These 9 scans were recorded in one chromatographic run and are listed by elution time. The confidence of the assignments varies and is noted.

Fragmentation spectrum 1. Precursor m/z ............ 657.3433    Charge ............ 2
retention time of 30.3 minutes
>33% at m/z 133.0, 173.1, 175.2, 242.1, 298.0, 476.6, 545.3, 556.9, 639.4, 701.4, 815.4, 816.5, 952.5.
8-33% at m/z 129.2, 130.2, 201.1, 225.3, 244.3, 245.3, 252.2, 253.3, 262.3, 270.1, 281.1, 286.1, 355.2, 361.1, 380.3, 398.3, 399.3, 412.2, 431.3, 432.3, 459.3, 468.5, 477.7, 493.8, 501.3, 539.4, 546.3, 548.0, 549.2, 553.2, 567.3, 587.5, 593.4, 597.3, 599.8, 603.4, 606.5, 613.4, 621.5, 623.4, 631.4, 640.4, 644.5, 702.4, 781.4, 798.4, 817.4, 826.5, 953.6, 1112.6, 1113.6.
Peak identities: 175.2 (y1), 262.3 (y2), 432.3 (y4), 545.3 (y5), 644.5 (y6), 701.4 (y7), 815.4 (y8), 952.5 (y9), 476.6 (y9(2+)), 1112.6 (y10), 556.9 (y10(2+)), 606.5 (y11(2+)), 201.1 (b2), 361.1 (b3), 798.4 (y8-17), 173.1 (a2), 546.3 (y5 13C), 702.4 (y7 13C), 816.5 (y8 13C), 953.6 (y9 13C)
Candidate peptides:
1. TVC[Carbamidomethyl]HNGVLGLSR at M+1	99%
Modifications: carbamidomethylation on C3; Molecular formula: C54H93N19O17S; Theoretical neutral mass: 1311.6718 Da; Share of listed intensity explained: 42%; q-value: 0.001; Taxon: Homo sapiens; Precursor neutral mass: 1312.672 Da (M+1 peak)

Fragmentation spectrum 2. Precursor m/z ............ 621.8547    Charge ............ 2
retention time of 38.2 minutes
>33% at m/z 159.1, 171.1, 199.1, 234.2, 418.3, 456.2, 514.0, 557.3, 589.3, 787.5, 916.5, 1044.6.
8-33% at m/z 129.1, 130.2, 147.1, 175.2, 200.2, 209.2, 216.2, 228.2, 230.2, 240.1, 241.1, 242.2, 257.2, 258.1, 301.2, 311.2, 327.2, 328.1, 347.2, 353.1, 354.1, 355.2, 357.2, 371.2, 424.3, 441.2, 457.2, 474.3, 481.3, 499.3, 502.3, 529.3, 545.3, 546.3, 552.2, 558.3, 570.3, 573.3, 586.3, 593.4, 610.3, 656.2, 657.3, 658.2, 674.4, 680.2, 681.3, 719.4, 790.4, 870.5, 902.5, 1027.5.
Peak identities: 147.1 (y1), 234.2 (y2), 347.2 (y3), 418.3 (y4), 546.3 (y5), 674.4 (y6), 787.5 (y7), 916.5 (y8), 1044.6 (y9), 199.1 (b2), 327.2 (b3), 456.2 (b4), 129.1 (y1-18), 216.2 (y2-18), 529.3 (y5-17), 171.1 (a2), 457.2 (b4 13C)
Candidate peptides:
1. VVQELQQAISK	99%
Modifications: none; Molecular formula: C54H95N15O18; Theoretical neutral mass: 1241.6980 Da; Share of listed intensity explained: 41%; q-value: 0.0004; Taxon: Homo sapiens; Precursor neutral mass: 1241.695 Da

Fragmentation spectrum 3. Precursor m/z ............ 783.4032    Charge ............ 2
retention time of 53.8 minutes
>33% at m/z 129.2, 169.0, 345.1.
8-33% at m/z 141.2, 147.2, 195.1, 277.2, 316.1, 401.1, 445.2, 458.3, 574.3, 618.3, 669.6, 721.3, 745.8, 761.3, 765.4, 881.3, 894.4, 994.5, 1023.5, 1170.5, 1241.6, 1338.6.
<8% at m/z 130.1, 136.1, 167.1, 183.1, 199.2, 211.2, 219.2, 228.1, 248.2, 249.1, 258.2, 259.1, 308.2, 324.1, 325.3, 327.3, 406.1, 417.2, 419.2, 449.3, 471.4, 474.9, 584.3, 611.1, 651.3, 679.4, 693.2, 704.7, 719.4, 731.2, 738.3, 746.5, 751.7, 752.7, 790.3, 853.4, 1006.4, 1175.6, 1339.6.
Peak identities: 147.2 (y1), 248.2 (y2), 345.1 (y3), 458.3 (y4), 618.3 (y5), 765.4 (y6), 894.4 (y7), 1023.5 (y8), 1170.5 (y9), 1241.6 (y10), 1338.6 (y11), 228.1 (b2), 401.1 (b7(2+)), 129.2 (y1-18), 1006.4 (y8-17), 211.2 (b2-17), 308.2 (b3-17), 1339.6 (y11 13C)
Candidate peptides:
1. VKPAFEEFC[Carbamidomethyl]LPTK	99%
Modifications: carbamidomethylation on C9; Molecular formula: C73H112N16O20S; Theoretical neutral mass: 1564.7960 Da; Share of listed intensity explained: 48%; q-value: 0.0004; Precursor neutral mass: 1564.792 Da

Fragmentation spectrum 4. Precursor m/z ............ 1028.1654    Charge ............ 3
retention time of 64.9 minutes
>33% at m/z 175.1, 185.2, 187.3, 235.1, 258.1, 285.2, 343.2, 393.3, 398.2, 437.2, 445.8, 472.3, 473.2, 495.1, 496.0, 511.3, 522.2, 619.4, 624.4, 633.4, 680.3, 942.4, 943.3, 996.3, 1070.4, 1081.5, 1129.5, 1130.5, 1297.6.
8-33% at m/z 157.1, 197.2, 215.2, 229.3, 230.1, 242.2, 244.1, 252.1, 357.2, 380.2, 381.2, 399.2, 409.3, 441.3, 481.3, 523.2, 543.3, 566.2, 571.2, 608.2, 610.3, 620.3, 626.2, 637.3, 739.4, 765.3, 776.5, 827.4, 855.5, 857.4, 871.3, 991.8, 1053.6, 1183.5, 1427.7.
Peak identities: 175.1 (y1), 393.3 (y3), 522.2 (y4), 637.3 (y5), 871.3 (y7), 942.4 (y8), 1183.5 (y10), 1297.6 (y11), 215.2 (b2), 343.2 (b3), 472.3 (b4), 571.2 (b5), 855.5 (b7), 610.3 (b10(2+)), 633.4 (b16(3+)), 157.1 (y1-18), 187.3 (a2), 543.3 (a5), 197.2 (y3(2+) or b2-18), 1070.4 (y9 or b18(2+)), 523.2 (y4 13C), 943.3 (y8 13C)
Candidate peptides:
1. TLQEVHFLLHPSDHENIQAFSDEFAR at M+2	99%
Modifications: none; Molecular formula: C138H202N38O43; Theoretical neutral mass: 3079.4788 Da; Share of listed intensity explained: 39%; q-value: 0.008; Taxon: Homo sapiens; Precursor neutral mass: 3081.474 Da (M+2 peak)

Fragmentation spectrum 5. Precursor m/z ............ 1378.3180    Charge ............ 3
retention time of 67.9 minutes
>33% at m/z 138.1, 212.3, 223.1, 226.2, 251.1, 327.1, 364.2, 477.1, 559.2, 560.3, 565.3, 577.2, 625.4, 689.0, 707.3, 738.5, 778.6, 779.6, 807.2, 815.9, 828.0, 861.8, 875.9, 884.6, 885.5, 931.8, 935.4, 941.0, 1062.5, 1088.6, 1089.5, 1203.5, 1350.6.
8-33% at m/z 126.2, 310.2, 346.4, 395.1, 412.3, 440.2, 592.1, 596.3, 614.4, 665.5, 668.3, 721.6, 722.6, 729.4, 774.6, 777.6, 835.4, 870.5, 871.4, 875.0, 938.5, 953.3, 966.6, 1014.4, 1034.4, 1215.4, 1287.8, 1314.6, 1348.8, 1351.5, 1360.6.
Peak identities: 625.4 (y5), 1088.6 (y9), 1203.5 (y10), 1350.6 (y11), 212.3 (b2), 327.1 (b3), 440.2 (b4), 577.2 (b5), 935.4 (b8), 1034.4 (b9), 815.9 (b14(2+)), 884.6 (b15(2+)), 941.0 (b16(2+)), 665.5 (b17(3+)), 310.2 (b3-17), 412.3 (a4), 1089.5 (y9 13C), 1351.5 (y11 13C)
Candidate peptides:
1. NPDLHEDNVTEQTHHIIIPSYAAWFDYNSVHAIER at M+1	80%
2. NPDLHEDNVTEQTHHIIIPSYAAWFDYN[Deamidated]SVHAIER	10%
Deamidation and a 13C precursor both add about 1 Da.
Taxon: Homo sapiens; Precursor neutral mass: 4131.932 Da (M+1 peak)

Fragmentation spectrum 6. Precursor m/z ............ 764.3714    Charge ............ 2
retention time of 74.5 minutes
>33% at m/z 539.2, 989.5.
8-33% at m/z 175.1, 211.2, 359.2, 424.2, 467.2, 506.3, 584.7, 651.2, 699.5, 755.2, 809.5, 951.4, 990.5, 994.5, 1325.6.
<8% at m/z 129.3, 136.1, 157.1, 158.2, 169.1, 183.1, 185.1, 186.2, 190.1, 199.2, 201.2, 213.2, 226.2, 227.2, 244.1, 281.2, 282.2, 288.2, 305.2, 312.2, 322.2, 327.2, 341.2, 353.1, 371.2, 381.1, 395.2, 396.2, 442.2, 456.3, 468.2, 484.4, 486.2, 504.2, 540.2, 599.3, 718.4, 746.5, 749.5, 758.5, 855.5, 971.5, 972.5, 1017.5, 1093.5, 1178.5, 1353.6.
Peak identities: 175.1 (y1), 322.2 (y2), 989.5 (y9), 186.2 (b2), 424.2 (b4), 539.2 (b5), 1093.5 (b11), 1353.6 (b13), 157.1 (y1-18), 305.2 (y2-17), 504.2 (y4-18), 971.5 (y9-18), 169.1 (b2-17), 1325.6 (y12-17 or a13), 755.2 (precursor-18(2+)), 540.2 (b5 13C), 990.5 (y9 13C)
Candidate peptides:
1. GQSEDPGSLLSLFR and a sodium ion in place of a proton (+21.982 Da), position not fixed by the fragments	40%
Precursor neutral mass: 1526.728 Da

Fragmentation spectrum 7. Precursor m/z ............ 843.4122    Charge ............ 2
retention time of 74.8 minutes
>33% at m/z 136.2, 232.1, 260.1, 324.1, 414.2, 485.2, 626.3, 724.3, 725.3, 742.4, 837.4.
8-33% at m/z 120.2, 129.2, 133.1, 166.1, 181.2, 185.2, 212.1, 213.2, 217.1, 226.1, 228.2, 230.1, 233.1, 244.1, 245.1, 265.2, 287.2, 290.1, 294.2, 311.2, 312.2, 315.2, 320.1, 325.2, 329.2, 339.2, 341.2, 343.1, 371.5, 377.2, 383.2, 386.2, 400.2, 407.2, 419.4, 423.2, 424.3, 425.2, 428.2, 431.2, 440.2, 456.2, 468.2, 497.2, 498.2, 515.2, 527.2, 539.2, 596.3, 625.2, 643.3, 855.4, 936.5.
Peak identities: 166.1 (y1), 265.2 (y2), 425.2 (y3), 230.1 (b2), 329.2 (b3), 400.2 (b4), 515.2 (b5), 643.3 (b6), 742.4 (b7), 855.4 (b8), 407.2 (y3-18), 212.1 (b2-18), 311.2 (b3-18), 383.2 (b4-17), 497.2 (b5-18), 625.2 (b6-18), 626.3 (b6-17), 724.3 (b7-18), 837.4 (b8-18), 936.5 (b9-18), 120.2 (immonium F), 136.2 (immonium Y)
Candidate peptides:
1. QTVADQVLVGSYC[Carbamidomethyl]VF	99%
Modifications: carbamidomethylation on C13; Molecular formula: C75H116N18O24S; Theoretical neutral mass: 1684.8131 Da; Share of listed intensity explained: 39%; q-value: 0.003; Taxon: Homo sapiens; Precursor neutral mass: 1684.810 Da

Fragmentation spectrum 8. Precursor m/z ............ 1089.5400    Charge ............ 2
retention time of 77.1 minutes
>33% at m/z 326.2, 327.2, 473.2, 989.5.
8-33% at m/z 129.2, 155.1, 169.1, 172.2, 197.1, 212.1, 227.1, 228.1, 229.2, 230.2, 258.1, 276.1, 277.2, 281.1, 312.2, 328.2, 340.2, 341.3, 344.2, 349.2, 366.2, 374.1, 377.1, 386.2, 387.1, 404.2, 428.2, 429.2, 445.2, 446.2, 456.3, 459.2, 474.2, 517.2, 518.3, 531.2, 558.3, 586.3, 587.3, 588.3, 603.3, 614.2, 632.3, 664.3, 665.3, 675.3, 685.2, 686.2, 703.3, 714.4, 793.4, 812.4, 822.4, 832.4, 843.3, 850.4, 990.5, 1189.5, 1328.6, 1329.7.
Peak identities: 276.1 (y2), 404.2 (y3), 517.2 (y4), 664.3 (y5), 793.4 (y6), 989.5 (y8), 1328.6 (y11), 155.1 (b2), 212.1 (b3), 327.2 (b4), 531.2 (b6), 632.3 (b7), 703.3 (b8), 850.4 (b9), 1189.5 (b12), 258.1 (y2-18), 386.2 (y3-18), 387.1 (y3-17), 614.2 (b7-18), 685.2 (b8-18), 446.2 (a5), 675.3 (a8), 822.4 (a9), 990.5 (y8 13C), 1329.7 (y11 13C)
Candidate peptides:
1. PGGDFGTAFPEIPVEFLQEK	99%
Modifications: none; Molecular formula: C102H148N22O31; Theoretical neutral mass: 2177.0681 Da; Share of listed intensity explained: 50%; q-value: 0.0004; Taxon: Homo sapiens; Precursor neutral mass: 2177.065 Da

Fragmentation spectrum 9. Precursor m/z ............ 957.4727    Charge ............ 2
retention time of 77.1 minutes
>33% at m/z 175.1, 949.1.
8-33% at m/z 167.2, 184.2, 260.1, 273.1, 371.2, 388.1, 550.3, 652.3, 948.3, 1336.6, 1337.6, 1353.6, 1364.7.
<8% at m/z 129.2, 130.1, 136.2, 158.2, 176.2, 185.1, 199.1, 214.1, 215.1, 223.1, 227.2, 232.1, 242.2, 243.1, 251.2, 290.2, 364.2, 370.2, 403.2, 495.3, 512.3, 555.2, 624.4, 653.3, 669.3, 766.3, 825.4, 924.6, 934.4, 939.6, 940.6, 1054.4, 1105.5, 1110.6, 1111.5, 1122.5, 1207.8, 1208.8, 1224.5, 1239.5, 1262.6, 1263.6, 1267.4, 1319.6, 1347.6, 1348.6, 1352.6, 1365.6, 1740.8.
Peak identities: 175.1 (y1), 290.2 (y2), 403.2 (y3), 550.3 (y4), 1262.6 (y11), 260.1 (b2), 388.1 (b3), 652.3 (b5), 766.3 (b6), 1122.5 (b10), 1364.7 (b12), 158.2 (y1-17), 273.1 (y2-17), 242.2 (b2-18), 243.1 (b2-17), 370.2 (b3-18), 371.2 (b3-17), 934.4 (b8-18), 1105.5 (b10-17), 1347.6 (b12-17), 232.1 (a2), 624.4 (a5), 1336.6 (a12), 948.3 (precursor-18(2+)), 653.3 (b5 13C), 1263.6 (y11 13C), 1348.6 (b12-17 13C), 1365.6 (b12 13C)
Candidate peptides:
1. QMQLENVSVALEFLDR and a sodium ion in place of a proton (+21.982 Da), position not fixed by the fragments	90%
Precursor neutral mass: 1912.931 Da

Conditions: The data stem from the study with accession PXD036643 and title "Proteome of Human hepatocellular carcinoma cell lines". Organism: Homo sapiens. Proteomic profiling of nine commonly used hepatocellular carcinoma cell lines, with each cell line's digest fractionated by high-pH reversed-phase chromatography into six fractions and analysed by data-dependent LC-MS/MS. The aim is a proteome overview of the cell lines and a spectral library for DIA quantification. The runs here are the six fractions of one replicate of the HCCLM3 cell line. Conditions of this sample: run type: fraction series; strain: HCCLM3; material: cultured cells; health: hepatocellular carcinoma; medium: DMEM with 10% fetal bovine serum; extract: whole-cell lysate tryptic peptides, high-pH reversed-phase fractionated; fraction: 5. Proteins were digested with trypsin. Data were collected with HCD fragmentation on Q Exactive HF. The fragment scans are low resolution (about ±0.5 m/z).